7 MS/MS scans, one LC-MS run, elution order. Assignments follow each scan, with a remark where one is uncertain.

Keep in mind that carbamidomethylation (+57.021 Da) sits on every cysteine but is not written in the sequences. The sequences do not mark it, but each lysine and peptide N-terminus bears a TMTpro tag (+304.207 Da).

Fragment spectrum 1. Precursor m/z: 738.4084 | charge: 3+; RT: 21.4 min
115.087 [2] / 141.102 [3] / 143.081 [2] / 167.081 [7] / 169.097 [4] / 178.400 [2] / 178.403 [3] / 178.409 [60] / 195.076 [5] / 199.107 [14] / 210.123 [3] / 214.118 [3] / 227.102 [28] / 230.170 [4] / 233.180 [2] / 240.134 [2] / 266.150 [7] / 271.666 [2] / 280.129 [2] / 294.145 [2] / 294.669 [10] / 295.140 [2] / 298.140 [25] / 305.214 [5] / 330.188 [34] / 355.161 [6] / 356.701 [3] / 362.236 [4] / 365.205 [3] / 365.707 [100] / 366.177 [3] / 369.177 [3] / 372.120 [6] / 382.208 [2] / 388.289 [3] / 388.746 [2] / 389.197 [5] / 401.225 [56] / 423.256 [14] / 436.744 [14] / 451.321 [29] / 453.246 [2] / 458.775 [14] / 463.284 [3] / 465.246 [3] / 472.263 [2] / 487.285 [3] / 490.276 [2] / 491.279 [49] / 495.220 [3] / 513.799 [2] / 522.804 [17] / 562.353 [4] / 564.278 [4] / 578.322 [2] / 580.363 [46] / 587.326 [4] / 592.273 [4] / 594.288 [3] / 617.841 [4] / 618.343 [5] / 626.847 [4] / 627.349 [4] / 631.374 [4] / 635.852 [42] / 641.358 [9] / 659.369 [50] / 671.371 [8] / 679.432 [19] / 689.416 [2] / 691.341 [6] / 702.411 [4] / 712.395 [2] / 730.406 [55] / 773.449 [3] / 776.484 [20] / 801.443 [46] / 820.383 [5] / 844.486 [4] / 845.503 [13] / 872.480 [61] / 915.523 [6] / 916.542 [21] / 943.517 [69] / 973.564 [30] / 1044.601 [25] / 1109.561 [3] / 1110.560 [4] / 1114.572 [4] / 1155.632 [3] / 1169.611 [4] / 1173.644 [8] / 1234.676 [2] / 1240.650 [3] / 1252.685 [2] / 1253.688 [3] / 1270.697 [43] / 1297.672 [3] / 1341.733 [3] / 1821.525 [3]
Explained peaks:
- 943.517: b8
- 872.480: b7
- 730.406: b5
- 659.369: b4
- 491.279: b2
- 580.363: y2
- 801.443: b6
- 1270.697: y10
- 635.852: y10²⁺
- 973.564: y7
- 451.321: y1
- 227.102: int EP
- 298.140: int EPA
- 1044.601: y8
- 916.542: y6
- 776.484: y4
- 679.432: y3
- 522.804: y8²⁺
- 423.256: y5²⁺
- 458.775: y6²⁺
- 199.107: int EP-CO
- 845.503: y5
- 641.358: b4-H2O
- 1173.644: y9
- 671.371: y11²⁺
- 167.081: int S[-18.0106]P
- 266.150: int S[-18.0106]PV
- 915.523: a8
- 355.161: int PEAG
- 305.214: whole tag
- 844.486: a7
- 562.353: y2-H2O
- 627.349: y10-H2O²⁺+i
- 587.326: y9²⁺
- 362.236: b1
- 626.847: y10-H2O²⁺
- 631.374: a4
- 1169.611: b10
- 702.411: a5
- 169.097: int PA
- 1155.632: y9-H2O
- 1341.733: y11
- 773.449: a6
- 141.102: int PA-CO
- 1297.672: b12
- 214.118: int AAA
- 487.285: y7²⁺
- 463.284: a2
- 1240.650: b11
- 369.177: int EPAA
- 1253.688: y10-H2O+i
- 495.220: int PEAGAS[-18.0106]
- 240.134: int PAA
- 143.081: int AA
- 388.746: y4²⁺
- 382.208: int PAAAA
- 578.322: y9-H2O²⁺
- 1252.685: y10-H2O
- 295.140: int GAS[-18.0106]P
- 712.395: b5-H2O
- 513.799: y8-H2O²⁺
- 453.246: int PAAAAA
- 115.087: int AA-CO
- 280.129: int EPA-H2O
Sequence: GEPAAAAAPEAGAS[-18.0106]PVEK
Probability correct: 90%
Chemical formula: C85[13C]14H159N21[15N]4O31
Calculated monoisotopic mass: 2212.1985 Da
Matched intensity: 70%

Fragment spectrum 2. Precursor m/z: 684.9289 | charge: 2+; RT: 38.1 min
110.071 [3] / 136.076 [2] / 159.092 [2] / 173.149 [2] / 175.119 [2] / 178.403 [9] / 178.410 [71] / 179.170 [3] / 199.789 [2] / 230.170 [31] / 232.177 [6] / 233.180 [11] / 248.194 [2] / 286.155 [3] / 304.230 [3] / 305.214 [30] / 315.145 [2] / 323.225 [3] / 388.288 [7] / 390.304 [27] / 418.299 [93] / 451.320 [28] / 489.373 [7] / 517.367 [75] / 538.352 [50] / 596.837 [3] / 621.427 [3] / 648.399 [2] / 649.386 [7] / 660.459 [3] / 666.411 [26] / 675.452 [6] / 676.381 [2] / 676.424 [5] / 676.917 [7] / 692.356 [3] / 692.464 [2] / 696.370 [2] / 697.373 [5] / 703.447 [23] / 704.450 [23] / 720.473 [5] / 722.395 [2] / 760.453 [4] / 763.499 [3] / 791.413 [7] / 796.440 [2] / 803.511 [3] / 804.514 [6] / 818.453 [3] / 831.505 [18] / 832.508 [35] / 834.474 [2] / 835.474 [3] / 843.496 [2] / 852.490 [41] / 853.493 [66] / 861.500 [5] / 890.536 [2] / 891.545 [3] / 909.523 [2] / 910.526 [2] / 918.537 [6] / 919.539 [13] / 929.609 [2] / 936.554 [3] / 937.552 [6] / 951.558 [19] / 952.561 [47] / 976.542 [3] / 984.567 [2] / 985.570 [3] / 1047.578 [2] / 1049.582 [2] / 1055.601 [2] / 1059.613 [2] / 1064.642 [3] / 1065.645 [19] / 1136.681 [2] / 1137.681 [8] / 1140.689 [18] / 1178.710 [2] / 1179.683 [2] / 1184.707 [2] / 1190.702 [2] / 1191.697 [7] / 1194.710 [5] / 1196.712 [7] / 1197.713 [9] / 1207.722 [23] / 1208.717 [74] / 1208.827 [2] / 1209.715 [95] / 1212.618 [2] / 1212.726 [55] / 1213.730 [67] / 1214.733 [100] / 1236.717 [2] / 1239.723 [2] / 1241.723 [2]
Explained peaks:
- 418.299: b1
- 517.367: b2
- 538.352: y2
- 852.490: y5
- 305.214: whole tag
- 451.320: y1
- 390.304: a1
- 666.411: y4
- 703.447: b3
- 951.558: y6
- 831.505: b5
- 489.373: a2
- 649.386: y4-NH3
- 675.452: a3
- 918.537: b6
- 803.511: a5
- 648.399: y4-H2O
- 834.474: y5-H2O
- 315.145: int WGA
- 159.092: immonium W
- 890.536: a6
Sequence: LVWGASK
Probability correct: 99%
Chemical formula: C52[13C]14H107N11[15N]4O15
Calculated monoisotopic mass: 1367.8422 Da
Matched intensity: 33%

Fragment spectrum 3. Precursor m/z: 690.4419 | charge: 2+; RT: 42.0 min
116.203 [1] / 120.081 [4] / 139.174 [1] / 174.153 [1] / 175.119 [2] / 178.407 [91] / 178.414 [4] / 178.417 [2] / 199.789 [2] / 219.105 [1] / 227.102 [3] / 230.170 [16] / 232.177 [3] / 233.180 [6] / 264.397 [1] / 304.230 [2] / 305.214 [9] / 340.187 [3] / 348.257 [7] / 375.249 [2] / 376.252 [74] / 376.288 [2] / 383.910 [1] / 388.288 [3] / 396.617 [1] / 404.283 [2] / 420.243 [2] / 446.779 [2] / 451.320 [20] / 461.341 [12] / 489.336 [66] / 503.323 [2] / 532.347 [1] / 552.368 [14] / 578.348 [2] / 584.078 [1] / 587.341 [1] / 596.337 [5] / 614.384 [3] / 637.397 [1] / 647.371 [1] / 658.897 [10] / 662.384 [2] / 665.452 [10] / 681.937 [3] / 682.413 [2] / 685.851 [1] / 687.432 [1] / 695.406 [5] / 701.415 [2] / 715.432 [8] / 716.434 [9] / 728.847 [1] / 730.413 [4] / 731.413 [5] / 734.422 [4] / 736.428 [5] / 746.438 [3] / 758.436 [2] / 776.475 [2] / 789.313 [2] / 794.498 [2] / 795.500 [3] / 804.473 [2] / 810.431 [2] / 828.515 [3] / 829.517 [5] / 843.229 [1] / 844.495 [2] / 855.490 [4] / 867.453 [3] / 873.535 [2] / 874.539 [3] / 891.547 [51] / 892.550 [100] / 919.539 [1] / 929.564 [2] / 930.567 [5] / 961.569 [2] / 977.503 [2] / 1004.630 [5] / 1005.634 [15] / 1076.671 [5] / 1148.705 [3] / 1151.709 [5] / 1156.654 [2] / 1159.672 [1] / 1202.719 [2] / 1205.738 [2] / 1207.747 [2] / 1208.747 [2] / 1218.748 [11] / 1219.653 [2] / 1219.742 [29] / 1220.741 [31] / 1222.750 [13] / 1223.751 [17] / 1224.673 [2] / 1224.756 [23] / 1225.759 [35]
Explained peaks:
- 376.252: b1
- 489.336: b2
- 891.547: y5
- 451.320: y1
- 552.368: y2
- 461.341: a2
- 665.452: y3
- 305.214: whole tag
- 715.432: b4
- 348.257: a1
- 1004.630: y6
- 828.515: b5
- 340.187: int IPE
- 873.535: y5-H2O
- 929.564: b6
- 794.498: y4
- 687.432: a4
Sequence: AIPELTK
Probability correct: 70%
Alternative assignments: ALPELTK, 30%
I/L variants: identical fragment masses.

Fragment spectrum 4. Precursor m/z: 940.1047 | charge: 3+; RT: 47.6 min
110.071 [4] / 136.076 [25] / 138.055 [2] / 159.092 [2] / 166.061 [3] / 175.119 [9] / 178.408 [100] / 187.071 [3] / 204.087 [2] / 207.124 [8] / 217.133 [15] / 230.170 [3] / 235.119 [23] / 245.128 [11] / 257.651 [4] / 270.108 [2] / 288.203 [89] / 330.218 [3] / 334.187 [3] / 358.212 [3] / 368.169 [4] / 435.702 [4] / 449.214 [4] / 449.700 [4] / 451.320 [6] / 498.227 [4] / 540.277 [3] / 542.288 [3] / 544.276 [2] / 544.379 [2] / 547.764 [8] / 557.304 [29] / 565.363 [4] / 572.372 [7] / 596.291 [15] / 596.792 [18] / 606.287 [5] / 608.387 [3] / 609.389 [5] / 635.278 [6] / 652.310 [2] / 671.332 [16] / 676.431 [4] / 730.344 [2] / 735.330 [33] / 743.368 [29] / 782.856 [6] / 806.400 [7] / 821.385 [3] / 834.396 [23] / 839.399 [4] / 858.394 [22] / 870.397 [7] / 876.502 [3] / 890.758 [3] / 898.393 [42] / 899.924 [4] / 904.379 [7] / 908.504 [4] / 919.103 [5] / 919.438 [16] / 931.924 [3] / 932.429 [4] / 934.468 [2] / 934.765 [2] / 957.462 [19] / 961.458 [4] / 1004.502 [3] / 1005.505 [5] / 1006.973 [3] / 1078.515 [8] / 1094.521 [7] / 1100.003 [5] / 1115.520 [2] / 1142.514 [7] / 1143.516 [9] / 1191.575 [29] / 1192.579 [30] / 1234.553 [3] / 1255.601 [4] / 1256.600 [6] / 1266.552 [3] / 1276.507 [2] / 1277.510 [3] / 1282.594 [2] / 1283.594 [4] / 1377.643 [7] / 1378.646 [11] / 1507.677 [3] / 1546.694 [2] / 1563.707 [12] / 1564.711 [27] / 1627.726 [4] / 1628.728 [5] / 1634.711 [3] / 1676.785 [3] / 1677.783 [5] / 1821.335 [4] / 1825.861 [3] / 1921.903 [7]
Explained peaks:
- 288.203: y2
- 898.393: b5
- 735.330: b4
- 1192.579: y11+i
- 557.304: y5
- 743.368: y7
- 1191.575: y11
- 136.076: immonium Y
- 834.396: b5-CH4SO
- 235.119: int PH
- 858.394: y8
- 957.462: y9
- 596.792: y11²⁺+i
- 671.332: b4-CH4SO
- 596.291: y11²⁺
- 217.133: int PF-CO
- 1563.707: y15
- 1378.646: y13+i
- 245.128: int PF
- 1143.516: b7+i
- 175.119: y1
- 207.124: int PH-CO
- 547.764: y10²⁺
- 1078.515: b7-CH4SO
- 1142.514: b7
- 870.397: a5
- 1377.643: y13
- 1094.521: y10
- 635.278: int PHVDGE
- 1628.728: b12+i
- 1677.783: y16+i
- 606.287: b3
- 1627.726: b12
- 110.071: immonium H
- 449.214: int PHVD
- 1255.601: b8
- 334.187: int PHV
- 358.212: int PFI
- 540.277: y5-NH3
- 187.071: int GE
- 1676.785: y16
- 542.288: b3-CH4SO
- 270.108: int PGD
- 544.276: int PFIGE
Sequence: D[-18.0106]GM[+15.9949]EYPFIGEGEPHVDGEPGDLR
Probability correct: 85%
Chemical formula: C117[13C]7H181N29[15N]2O42S
Calculated monoisotopic mass: 2817.2877 Da
Matched intensity: 64%

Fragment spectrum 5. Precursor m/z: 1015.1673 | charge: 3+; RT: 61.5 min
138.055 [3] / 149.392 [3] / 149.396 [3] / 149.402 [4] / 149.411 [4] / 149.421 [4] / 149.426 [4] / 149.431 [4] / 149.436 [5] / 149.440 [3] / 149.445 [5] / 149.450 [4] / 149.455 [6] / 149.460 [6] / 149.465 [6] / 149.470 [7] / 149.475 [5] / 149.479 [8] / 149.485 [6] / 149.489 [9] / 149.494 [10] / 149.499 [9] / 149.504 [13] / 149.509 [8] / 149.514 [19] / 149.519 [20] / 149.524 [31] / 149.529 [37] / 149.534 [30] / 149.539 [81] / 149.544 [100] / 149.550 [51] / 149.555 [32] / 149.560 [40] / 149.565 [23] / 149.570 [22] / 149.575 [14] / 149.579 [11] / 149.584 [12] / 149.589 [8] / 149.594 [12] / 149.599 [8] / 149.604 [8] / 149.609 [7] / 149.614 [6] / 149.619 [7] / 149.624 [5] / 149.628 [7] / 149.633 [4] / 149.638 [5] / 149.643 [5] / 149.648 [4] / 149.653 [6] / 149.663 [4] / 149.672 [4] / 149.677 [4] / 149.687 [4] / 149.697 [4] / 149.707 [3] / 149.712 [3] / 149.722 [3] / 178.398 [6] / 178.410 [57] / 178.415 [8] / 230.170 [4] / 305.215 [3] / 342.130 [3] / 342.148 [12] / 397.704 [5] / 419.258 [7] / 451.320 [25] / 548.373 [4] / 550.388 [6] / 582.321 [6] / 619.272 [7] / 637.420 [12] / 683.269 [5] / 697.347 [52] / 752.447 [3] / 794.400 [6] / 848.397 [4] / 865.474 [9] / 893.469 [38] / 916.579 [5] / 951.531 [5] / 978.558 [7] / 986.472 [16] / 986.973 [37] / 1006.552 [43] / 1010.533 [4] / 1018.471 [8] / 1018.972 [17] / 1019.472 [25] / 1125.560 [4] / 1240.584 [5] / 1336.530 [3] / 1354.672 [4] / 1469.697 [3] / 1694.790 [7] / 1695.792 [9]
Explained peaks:
- 697.347: b3
- 1006.552: b6
- 893.469: b5
- 986.973: y15-CH4SO²⁺+i
- 1019.472: y15²⁺+2i
- 451.320: y1
- 1018.972: y15²⁺+i
- 986.472: y15-CH4SO²⁺
- 637.420: y3
- 1695.792: y12+i
- 865.474: a5
- 1018.471: y15²⁺
- 1694.790: y12
- 978.558: a6
- 419.258: b1
- 794.400: b4
- 582.321: b2
- 550.388: y2
- 1240.584: y8
- 1010.533: y6
- 1125.560: y7
- 752.447: y4
- 305.215: whole tag
Sequence: NYDPVLPPM[+15.9949]PEDIDDEEDSVK as its M+2 isotope
Probability correct: 95%
Chemical formula: C120[13C]14H207N25[15N]4O48S
Calculated monoisotopic mass: 3040.4720 Da
Matched intensity: 28%

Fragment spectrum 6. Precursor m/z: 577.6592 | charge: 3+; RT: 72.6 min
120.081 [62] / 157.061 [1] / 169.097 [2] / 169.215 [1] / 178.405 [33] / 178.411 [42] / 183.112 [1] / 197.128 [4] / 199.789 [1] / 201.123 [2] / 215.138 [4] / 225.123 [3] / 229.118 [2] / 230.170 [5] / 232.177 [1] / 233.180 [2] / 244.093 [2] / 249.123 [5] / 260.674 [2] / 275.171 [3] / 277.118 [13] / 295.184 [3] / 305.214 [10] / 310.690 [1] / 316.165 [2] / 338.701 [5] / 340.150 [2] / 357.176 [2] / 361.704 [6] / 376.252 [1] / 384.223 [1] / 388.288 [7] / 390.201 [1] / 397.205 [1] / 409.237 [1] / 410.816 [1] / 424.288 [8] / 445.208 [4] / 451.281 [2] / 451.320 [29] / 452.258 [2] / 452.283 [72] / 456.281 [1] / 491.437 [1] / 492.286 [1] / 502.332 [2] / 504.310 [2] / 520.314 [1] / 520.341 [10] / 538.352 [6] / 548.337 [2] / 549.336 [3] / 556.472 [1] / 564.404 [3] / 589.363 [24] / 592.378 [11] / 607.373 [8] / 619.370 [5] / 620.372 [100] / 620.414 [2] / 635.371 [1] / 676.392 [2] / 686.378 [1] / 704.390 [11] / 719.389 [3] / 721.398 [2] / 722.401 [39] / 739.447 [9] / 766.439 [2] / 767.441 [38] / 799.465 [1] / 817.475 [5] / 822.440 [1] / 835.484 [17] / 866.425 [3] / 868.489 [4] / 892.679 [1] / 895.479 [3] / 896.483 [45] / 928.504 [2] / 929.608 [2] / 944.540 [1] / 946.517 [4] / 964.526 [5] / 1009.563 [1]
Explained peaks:
- 620.372: b3
- 452.283: b1
- 120.081: immonium F
- 896.483: b5
- 722.401: y4
- 767.441: b4
- 451.320: y1
- 589.363: y3-H2O
- 835.484: y5
- 277.118: int FE
- 704.390: y4-H2O
- 592.378: a3
- 520.341: y2
- 305.214: whole tag
- 739.447: a4
- 424.288: a1
- 607.373: y3
- 361.704: y4²⁺
- 249.123: int FE-CO
- 817.475: y5-H2O
- 964.526: y6
- 445.208: int PAFE
- 868.489: a5
- 946.517: y6-H2O
- 549.336: b2
- 295.184: y3-H2O²⁺
- 260.674: y2²⁺
- 169.097: int PA
- 229.118: int LD
- 502.332: y2-H2O
- 316.165: int PAF
- 201.123: int LD-CO
- 390.201: int FEL
- 157.061: int SS[-18.0106]
- 1009.563: b6
- 409.237: y5-H2O²⁺
Sequence: FPAFELDSS[-18.0106]K
Probability correct: 65%
Alternative assignments: FPAFELDS[-18.0106]SK, 25%
Localization is not certain.

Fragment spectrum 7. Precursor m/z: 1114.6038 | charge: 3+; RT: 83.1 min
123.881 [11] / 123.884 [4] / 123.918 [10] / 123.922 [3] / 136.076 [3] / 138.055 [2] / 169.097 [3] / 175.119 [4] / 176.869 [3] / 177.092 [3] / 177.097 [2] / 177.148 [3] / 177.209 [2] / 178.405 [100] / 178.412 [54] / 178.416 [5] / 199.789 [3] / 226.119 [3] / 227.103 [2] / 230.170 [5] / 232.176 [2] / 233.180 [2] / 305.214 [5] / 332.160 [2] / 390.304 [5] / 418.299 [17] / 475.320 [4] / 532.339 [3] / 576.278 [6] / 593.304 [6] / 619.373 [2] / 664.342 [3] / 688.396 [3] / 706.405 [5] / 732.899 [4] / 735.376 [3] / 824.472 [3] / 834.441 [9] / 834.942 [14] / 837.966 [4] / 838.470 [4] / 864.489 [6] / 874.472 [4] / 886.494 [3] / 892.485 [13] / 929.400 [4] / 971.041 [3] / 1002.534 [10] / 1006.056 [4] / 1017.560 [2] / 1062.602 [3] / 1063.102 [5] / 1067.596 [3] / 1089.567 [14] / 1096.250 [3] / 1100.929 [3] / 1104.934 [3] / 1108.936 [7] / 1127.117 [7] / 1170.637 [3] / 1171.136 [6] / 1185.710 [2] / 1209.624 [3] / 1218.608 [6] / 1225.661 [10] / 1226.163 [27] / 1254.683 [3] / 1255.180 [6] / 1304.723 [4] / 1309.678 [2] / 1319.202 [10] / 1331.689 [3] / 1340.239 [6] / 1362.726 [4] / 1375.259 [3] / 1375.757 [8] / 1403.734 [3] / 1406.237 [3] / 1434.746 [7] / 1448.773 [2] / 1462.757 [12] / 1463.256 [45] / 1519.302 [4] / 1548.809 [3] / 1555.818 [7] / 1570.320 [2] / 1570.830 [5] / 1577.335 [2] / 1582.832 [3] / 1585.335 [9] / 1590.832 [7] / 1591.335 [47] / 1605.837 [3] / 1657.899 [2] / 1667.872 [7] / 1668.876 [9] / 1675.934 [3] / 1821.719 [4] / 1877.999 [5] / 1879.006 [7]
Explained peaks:
- 1226.163: y24²⁺+i
- 418.299: b1
- 1089.567: y11
- 892.485: b6
- 1462.757: y29²⁺
- 1002.534: y10
- 1225.661: y24²⁺
- 1668.876: y17+i
- 834.441: y8
- 1375.757: b25²⁺+i
- 1879.006: y19+i
- 1108.936: precursor-NH3³⁺
- 1667.872: y17
- 1127.117: b19²⁺
- 1171.136: b20²⁺+i
- 576.278: y5-NH3
- 593.304: y5
- 864.489: a6
- 1255.180: b22²⁺+i
- 1218.608: y12
- 305.214: whole tag
- 1570.830: y16
- 1877.999: y19
- 706.405: b5
- 390.304: a1
- 1063.102: b18²⁺+i
- 1006.056: b17²⁺
- 732.899: b11²⁺
- 838.470: b13²⁺+i
- 175.119: y1
- 874.472: b6-H2O
- 837.966: b13²⁺
- 475.320: b2
- 136.076: immonium Y
- 1170.637: b20²⁺
- 1331.689: y13
- 664.342: y6
- 1254.683: b22²⁺
- 688.396: b5-H2O
- 532.339: b3
- 886.494: b14²⁺
- 1062.602: b18²⁺
- 735.376: y7
- 1209.624: b9
- 1375.259: b25²⁺
- 1657.899: b13-NH3
- 619.373: b4
- 332.160: int PAY
- 1017.560: y20²⁺
Sequence: LGGSSWPGYVRPLPPAAIESPAVAAPAYSR
Probability correct: 99%
Chemical formula: C148[13C]7H238N38[15N]2O42
Calculated monoisotopic mass: 3340.7893 Da
Matched intensity: 40%

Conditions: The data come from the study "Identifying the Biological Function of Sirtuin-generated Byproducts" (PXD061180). The sample analysed here came from Homo sapiens. Sample conditions: strain: HCT116; material: cell lysate; extract: soluble fraction after 48-58 °C heat gradient; multiplexed treatments: water control, O-acetyl-ADP-ribose, ADP-ribose, nicotinamide, NAD, AMP (1 mM each). Digest: trypsin. The instrument in this experiment was Orbitrap Fusion Lumos; ions were fragmented by HCD.